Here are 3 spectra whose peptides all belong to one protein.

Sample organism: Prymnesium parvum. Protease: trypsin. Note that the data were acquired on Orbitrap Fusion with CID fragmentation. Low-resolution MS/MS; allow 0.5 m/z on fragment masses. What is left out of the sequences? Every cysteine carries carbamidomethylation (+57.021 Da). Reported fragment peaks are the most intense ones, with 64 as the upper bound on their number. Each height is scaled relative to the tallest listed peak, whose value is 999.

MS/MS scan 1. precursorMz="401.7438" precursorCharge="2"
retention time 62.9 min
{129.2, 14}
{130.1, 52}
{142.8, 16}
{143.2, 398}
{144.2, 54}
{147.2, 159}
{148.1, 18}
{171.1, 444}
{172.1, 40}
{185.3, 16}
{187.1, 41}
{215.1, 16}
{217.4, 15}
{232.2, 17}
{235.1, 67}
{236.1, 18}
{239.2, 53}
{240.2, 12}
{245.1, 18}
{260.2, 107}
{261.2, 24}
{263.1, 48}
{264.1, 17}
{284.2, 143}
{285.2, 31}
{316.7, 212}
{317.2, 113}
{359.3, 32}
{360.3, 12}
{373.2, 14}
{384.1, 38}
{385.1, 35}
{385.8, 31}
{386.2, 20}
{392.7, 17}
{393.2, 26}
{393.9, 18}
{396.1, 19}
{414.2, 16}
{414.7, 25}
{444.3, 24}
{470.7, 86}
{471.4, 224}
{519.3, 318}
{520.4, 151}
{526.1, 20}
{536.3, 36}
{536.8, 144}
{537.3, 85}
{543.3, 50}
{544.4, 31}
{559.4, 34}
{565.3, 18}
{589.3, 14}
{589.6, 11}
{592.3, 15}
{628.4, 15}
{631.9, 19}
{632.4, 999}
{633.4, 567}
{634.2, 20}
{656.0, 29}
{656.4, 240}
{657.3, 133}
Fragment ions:
* 147.2 = y1
* 260.2 = y2
* 359.3 = y3
* 519.3 = y4
* 632.4 = y5
* 316.7 = y5++
* 171.1 = b2
* 284.2 = b3
* 444.3 = b4
* 543.3 = b5
* 656.4 = b6
* 130.1 = y1-NH3
* 143.2 = a2
* 657.3 = b6 M+1
Call: GLICVIK
Match probability: 99%

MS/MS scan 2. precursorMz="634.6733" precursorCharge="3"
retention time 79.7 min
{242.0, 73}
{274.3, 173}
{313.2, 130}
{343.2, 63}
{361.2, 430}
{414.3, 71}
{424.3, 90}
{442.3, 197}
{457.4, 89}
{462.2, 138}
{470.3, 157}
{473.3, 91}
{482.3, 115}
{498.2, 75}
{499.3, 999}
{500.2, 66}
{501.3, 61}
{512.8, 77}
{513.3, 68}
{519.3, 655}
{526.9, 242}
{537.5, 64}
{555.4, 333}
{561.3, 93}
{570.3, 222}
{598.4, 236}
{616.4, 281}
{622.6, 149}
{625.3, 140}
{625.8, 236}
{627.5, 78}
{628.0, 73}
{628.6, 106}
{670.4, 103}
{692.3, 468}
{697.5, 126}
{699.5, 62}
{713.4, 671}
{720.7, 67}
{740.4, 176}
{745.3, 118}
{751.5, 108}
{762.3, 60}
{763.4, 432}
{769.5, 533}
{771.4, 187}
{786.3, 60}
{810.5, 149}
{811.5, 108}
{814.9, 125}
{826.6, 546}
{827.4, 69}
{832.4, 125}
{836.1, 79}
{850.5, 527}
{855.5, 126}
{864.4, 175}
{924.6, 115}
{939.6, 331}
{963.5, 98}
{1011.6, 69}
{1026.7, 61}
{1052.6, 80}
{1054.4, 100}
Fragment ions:
* 274.3 = y2
* 361.2 = y3
* 462.2 = y4
* 519.3 = y5
* 763.4 = y7
* 850.5 = y8
* 963.5 = y9
* 482.3 = y9++
* 313.2 = b3
* 598.4 = b6
* 697.5 = b7
* 810.5 = b8
* 939.6 = b9
* 470.3 = b9++
* 1052.6 = b10
* 526.9 = b10++
* 692.3 = b13++
* 771.4 = b15++
* 814.9 = b16++
* 864.4 = b17++
* 343.2 = y3-H2O
* 616.4 = y6-H2O
* 745.3 = y7-H2O
* 832.4 = y8-H2O
* 473.3 = y9-H2O++
* 561.3 = b11-H2O++
* 855.5 = b17-H2O++
* 570.3 = b11++ or a6
Call: ALKPSTVLELSEDGTSVR
Match probability: 99%

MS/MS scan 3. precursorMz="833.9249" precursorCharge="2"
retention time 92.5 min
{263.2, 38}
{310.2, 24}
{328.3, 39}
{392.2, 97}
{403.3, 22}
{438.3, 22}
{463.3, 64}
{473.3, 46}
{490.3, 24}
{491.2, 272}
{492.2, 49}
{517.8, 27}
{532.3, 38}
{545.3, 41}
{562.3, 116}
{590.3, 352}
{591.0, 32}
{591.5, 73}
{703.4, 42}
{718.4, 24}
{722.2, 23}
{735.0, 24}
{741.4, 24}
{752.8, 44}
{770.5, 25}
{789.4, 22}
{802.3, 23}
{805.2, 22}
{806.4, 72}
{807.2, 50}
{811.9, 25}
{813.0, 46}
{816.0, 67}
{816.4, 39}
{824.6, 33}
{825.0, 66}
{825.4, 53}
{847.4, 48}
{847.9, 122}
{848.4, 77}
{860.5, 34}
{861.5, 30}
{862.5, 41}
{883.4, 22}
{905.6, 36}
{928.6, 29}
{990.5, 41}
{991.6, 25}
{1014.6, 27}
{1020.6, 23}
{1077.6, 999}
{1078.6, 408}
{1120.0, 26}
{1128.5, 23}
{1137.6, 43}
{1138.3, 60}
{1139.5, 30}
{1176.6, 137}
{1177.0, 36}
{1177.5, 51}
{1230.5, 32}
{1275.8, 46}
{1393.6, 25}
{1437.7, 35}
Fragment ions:
* 718.4 = y6
* 1077.6 = y9
* 1176.6 = y10
* 1275.8 = y11
* 263.2 = b2
* 392.2 = b3
* 491.2 = b4
* 590.3 = b5
* 802.3 = b7
* 1230.5 = b11
* 1393.6 = b12
* 490.3 = y4-H2O
* 848.4 = y7-NH3
* 473.3 = b4-H2O
* 463.3 = a4
* 562.3 = a5
* 825.0 = p-H2O++
* 492.2 = b4 M+1
* 1078.6 = y9 M+1
Call: YVEVVPDM(ox)PLAYVR
Match probability: 99%

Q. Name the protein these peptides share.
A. HTH La-type RNA-binding domain-containing protein (AB1Y20_000339, A0AB34K7Y3).

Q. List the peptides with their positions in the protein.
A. ALKPSTVLELSEDGTSVR (90-107), GLICVIK (256-262), YVEVVPDMPLAYVR (290-303).

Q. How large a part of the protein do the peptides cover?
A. 39 of 375 residues covered (10%).